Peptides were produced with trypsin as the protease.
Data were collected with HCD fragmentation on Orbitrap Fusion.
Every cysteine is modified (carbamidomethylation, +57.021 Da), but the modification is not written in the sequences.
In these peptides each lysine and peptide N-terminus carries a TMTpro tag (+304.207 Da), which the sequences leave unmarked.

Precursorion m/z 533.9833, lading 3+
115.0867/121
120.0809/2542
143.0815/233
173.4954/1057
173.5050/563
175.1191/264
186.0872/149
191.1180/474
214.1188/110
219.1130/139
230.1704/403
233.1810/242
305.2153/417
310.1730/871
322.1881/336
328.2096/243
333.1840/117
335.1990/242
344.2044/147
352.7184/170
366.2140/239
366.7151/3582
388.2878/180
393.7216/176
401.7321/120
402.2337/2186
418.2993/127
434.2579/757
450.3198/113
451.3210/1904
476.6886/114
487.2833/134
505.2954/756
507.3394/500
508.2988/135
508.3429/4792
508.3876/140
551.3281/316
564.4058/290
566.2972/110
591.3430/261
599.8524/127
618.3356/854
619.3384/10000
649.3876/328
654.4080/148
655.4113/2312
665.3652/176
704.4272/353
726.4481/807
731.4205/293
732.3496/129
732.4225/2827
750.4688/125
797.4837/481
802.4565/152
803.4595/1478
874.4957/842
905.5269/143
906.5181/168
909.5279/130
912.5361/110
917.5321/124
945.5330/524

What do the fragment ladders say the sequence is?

Taking the precursor at m/z 533.9833 with its charge of 3+, we get a neutral mass of 1598.928 Da.

y series, C-terminal end first, starting from the mass of water plus a proton (19.018):
y1 451.3210: +432.3032 = K(+304.21)
y2 508.3429: +57.0219 = G
y3 655.4113: +147.0684 = F
y4 726.4481: +71.0368 = A
y5 797.4837: +71.0356 = A
Delta mass, final y ion to intact peptide (MH+): 802.45 = an unresolved gap

The b series goes from the N-terminus, and its starting value is a proton (1.007):
b1 434.2579: +433.2506 = E with the terminal +304.21
b2 505.2954: +71.0375 = A
b3 619.3384: +114.0430 = N
b4 732.4225: +113.0841 = L/I
b5 803.4595: +71.0370 = A
b6 874.4957: +71.0362 = A
b7 945.5330: +71.0373 = A
The last b ion falls 636.39 short of MH+ minus water, which corresponds to an unresolved gap

We match the spectrum to EANLAAAFGK, calculated mass 1598.928 Da. Note that the steps do not separate L from I.

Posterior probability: 99%
Peaks accounted for: [(451.3210, "y1+"), (508.3429, "y2+"), (655.4113, "y3+"), (328.2096, "y3++"), (726.4481, "y4+"), (797.4837, "y5+"), (434.2579, "b1+"), (505.2954, "b2+"), (619.3384, "b3+"), (732.4225, "b4+"), (803.4595, "b5+"), (874.4957, "b6+"), (945.5330, "b7+"), (487.2833, "b2-H2O+"), (591.3430, "a3+"), (704.4272, "a4+"), (115.0867, "internal AA-CO"), (143.0815, "internal AA"), (186.0872, "internal AN"), (191.1180, "internal AF-CO"), (214.1188, "internal AAA"), (219.1130, "internal AF"), (120.0809, "imm F"), (305.2153, "whole tag")]